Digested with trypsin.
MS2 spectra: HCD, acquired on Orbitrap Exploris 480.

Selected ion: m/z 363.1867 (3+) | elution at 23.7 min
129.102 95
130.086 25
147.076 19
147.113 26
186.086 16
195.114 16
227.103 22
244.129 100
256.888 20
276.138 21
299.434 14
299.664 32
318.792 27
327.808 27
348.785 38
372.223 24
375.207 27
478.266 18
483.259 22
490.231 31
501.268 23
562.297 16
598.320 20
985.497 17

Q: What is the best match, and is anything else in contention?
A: KM[Oxidation]VDPEKPQ
Certainty: secure

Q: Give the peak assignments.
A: y2 = 244.129; y5²⁺ = 299.664; b4 = 490.231; b3 = 375.207; y3 = 372.223; y4 = 501.268; y4-H2O = 483.259; y2-NH3 = 227.103; b2 = 276.138; y5 = 598.320; y1 = 147.076

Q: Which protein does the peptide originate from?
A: Poly [ADP-ribose] polymerase 1 (PARP1, P09874), residues 142 to 150.

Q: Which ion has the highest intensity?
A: The signal at m/z 244.129 is annotated y2: the last 2 residues (PQ), charge 1+.